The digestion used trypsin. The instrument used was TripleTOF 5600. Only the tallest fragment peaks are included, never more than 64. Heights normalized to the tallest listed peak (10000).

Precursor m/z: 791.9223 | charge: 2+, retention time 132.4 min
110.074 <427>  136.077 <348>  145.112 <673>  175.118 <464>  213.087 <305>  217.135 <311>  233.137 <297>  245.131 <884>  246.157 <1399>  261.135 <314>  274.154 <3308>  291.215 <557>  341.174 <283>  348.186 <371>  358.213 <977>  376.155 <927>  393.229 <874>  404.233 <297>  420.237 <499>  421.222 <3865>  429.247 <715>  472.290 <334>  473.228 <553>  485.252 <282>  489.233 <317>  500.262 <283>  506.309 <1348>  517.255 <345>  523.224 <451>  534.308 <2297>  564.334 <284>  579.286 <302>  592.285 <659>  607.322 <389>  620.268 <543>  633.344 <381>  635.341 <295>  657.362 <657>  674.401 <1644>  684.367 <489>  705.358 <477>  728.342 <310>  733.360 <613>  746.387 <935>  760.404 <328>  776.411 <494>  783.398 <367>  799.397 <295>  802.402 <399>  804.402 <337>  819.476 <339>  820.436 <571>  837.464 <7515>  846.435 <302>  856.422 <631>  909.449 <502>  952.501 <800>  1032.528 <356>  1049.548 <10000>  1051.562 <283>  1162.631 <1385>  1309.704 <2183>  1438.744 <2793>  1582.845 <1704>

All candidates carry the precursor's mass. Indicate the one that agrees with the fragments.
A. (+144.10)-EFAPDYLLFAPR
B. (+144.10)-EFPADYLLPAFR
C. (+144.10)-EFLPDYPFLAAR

C. Matched b and y fragment ions: 5 for A, 6 for B and 13 for C.

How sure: firm
Peak assignments: 136.08 immonium Y, 175.12 y1, 213.09 internal-PD, 217.14 internal-PF-CO, 245.13 internal-PF, 246.16 y2, 274.15 b1, 358.21 internal-FLP, 376.16 internal-PDY, 393.23 a2, 421.22 b2, 489.23 internal-LPDY, 506.31 a3, 523.22 internal-DYPF, 534.31 b3, 674.40 y6, 733.36 internal-PDYPFL, 746.39 b5, 820.44 y7-NH3, 837.46 y7, 909.45 b6, 952.50 y8, 1032.53 y9-NH3, 1049.55 y9, 1162.63 y10, 1309.70 y11, 1582.85 precursor